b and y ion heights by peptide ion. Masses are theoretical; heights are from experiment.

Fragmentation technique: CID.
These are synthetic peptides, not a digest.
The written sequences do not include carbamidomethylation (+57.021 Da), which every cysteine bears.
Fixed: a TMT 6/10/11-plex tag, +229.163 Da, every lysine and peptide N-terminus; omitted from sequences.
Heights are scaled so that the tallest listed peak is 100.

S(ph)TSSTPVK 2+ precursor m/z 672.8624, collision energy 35
376.276	78	y1
380.742	2	y5++
397.169	24	b1
424.258	5	y6++
474.782	8	y7++
475.344	15	y2
498.216	36	b2
572.397	100	y3
585.248	23	b3
760.477	22	y5
773.328	9	b5
847.509	23	y6
870.381	4	b6
948.556	34	y7
969.449	17	b7

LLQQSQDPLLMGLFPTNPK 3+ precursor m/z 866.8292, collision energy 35
343.254	2	b1
376.276	5	y1
393.240	10	y5++
456.338	3	b2
466.774	10	y6++
473.328	23	y2
523.316	2	y7++
551.827	3	y8++
584.397	2	b3
587.371	4	y3
617.347	3	y9++
673.889	2	y10++
688.419	4	y4
712.456	3	b4
730.431	1	y11++
785.472	100	y5
799.488	2	b5
836.471	2	y13++
927.546	3	b6
932.540	31	y6
1042.573	5	b7
1045.624	2	y7
1102.646	7	y8
1233.686	2	y9
1252.710	3	b9
1365.794	4	b10
1496.834	3	b11
1553.856	1	b12
1666.940	6	b13
1814.008	8	b14

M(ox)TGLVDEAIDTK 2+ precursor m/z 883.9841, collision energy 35
376.276	35	y1
377.206	25	b1
477.323	100	y2
478.253	24	b2
560.308	17	y8++
592.350	21	y3
616.850	14	y9++
645.361	1	y10++
648.359	6	b4
695.885	24	y11++
705.434	3	y4
747.427	4	b5
776.472	4	y5
862.454	40	b6
991.497	3	b7
1062.534	1	b8
1175.618	17	b9
1289.715	3	y10
1290.645	75	b10
1390.763	24	y11
1391.693	28	b11

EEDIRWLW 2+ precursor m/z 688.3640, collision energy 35
318.181	1	y2
359.213	4	b1
436.737	9	b5++
488.255	5	b2
529.777	9	b6++
586.319	26	b7++
603.282	100	b3
660.362	16	y4
716.366	3	b4
773.446	95	y5
872.468	3	b5
888.473	3	y6
1017.515	3	y7
1171.631	1	b7

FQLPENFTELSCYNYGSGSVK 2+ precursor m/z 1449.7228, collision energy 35
475.344	3	y2
505.297	87	b2
562.376	13	y3
618.381	100	b3
619.398	66	y4
682.329	5	y10++
706.430	26	y5
715.434	7	b4
763.451	74	y6
844.477	29	b5
846.909	5	y13++
926.514	63	y7
958.520	50	b6
1027.988	2	y16++
1040.557	42	y8
1092.510	2	y17++
1105.588	33	b7
1141.036	25	y18++
1203.621	45	y9
1206.636	22	b8
1335.678	80	b9
1363.651	58	y10
1448.762	5	b10
1450.683	5	y11
1535.794	27	b11
1563.767	70	y12
1692.810	33	y13
1695.825	18	b12
1793.858	35	y14
1858.888	15	b13
1940.926	22	y15
1972.931	26	b14

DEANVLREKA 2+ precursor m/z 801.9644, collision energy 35
345.197	9	b1
447.313	7	y2
474.240	5	b2
514.290	1	b7++
529.830	3	y7++
545.277	2	b3
565.348	18	y8++
576.355	6	y3
578.812	1	b8++
629.869	100	y9++
659.320	6	b4
732.457	4	y4
757.441	36	b9++
758.388	15	b5
845.541	4	y5
871.472	4	b6
944.609	4	y6
1027.573	3	b7
1058.652	3	y7
1129.689	9	y8
1156.616	5	b8
1258.732	9	y9